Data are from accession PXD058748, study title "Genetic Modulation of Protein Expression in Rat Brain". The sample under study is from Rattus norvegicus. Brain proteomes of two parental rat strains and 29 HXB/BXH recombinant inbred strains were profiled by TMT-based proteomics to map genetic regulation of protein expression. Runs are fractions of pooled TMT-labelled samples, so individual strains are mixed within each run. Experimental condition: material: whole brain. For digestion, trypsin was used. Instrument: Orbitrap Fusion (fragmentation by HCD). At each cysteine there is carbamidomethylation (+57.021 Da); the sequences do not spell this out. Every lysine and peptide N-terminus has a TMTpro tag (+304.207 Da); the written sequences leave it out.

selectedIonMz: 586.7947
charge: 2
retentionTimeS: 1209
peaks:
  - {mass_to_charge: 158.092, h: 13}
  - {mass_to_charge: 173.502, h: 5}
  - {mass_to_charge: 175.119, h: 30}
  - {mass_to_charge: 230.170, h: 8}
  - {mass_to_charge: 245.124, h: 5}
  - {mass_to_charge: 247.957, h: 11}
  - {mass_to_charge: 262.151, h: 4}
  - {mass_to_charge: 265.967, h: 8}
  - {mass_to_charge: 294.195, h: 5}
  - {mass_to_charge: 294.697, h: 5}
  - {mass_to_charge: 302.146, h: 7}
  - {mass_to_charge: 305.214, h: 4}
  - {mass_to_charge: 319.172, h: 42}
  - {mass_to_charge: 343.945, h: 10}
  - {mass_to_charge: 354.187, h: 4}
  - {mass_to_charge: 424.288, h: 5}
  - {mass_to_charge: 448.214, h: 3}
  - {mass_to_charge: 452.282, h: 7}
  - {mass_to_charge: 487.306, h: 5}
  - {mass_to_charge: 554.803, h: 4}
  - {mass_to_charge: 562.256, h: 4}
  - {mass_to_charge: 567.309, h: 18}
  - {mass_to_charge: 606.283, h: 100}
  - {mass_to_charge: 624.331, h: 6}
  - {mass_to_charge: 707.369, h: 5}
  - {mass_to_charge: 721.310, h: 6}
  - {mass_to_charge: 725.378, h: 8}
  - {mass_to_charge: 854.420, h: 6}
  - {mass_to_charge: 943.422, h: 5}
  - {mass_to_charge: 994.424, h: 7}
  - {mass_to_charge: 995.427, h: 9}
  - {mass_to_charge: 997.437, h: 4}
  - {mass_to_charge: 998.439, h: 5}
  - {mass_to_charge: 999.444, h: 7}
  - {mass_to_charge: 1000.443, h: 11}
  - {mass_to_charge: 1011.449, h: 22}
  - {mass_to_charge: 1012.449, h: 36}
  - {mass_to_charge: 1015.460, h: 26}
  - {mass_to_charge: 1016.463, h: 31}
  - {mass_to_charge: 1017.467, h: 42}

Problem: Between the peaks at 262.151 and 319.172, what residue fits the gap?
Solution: Peak-to-peak difference 57.021; matches glycine (G), residue mass 57.021.

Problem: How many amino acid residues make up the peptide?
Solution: 8 residues in total.

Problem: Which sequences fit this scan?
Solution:
  FDGTEGSR: firm

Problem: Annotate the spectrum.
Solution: 606.283 y6; 319.172 y3; 175.119 y1; 567.309 b2; 158.092 y1-NH3; 725.378 b4; 302.146 y3-NH3; 452.282 b1; 854.420 b5; 624.331 b3; 721.310 y7; 245.124 y2-NH3; 424.288 a1; 707.369 b4-H2O; 305.214 whole tag; 262.151 y2; 448.214 y4